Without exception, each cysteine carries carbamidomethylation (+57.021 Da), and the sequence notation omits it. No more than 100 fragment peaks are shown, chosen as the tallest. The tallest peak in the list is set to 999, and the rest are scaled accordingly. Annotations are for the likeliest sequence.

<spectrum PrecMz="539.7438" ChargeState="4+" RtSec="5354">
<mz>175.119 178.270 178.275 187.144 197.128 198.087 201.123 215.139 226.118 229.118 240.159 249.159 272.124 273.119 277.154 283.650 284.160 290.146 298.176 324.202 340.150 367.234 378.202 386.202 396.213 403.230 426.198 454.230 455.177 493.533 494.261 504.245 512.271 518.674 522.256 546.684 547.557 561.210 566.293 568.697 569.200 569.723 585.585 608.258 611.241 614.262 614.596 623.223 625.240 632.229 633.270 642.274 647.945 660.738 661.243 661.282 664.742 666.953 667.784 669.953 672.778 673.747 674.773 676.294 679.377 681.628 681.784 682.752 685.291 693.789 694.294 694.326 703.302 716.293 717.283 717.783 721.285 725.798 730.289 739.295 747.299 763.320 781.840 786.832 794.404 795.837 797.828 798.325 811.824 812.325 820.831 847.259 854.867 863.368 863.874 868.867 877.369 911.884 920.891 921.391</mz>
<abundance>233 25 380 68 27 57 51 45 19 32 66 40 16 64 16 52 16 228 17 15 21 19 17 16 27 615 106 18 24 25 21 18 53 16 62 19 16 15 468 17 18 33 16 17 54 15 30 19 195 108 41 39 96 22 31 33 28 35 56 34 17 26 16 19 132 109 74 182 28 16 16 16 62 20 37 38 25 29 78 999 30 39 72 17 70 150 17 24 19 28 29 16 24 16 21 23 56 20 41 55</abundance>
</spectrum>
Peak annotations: {"y1": 175.119, "a2": 187.144, "b2-H2O": 197.128, "b2": 215.139, "y2-NH3": 273.119, "y4^2": 283.650, "y2": 290.146, "b3-H2O": 298.176, "y3-NH3": 386.202, "y3": 403.230, "y4": 566.293, "y10-H2O^2": 672.778, "y5": 679.377, "y10^2": 681.784, "y11^2": 763.320, "y12-H2O^2": 811.824, "y12-NH3^2": 812.325, "y12^2": 820.831, "y13-NH3^2": 868.867, "y13^2": 877.369, "y14-H2O^2": 911.884, "y14^2": 920.891, "y14^2 M+1": 921.391}
Ranked matches: {"ITTSLDYCEQLDLYLDR plus a calcium ion in place of two protons (+37.947 Da), site not determined": 0.90}
Protein's organism: Saccharomyces cerevisiae; Observed mass: 2154.946 Da

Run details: The biological material was derived from Saccharomyces cerevisiae. The digestion used trypsin. The experiment used Orbitrap Fusion Lumos as its mass spectrometer.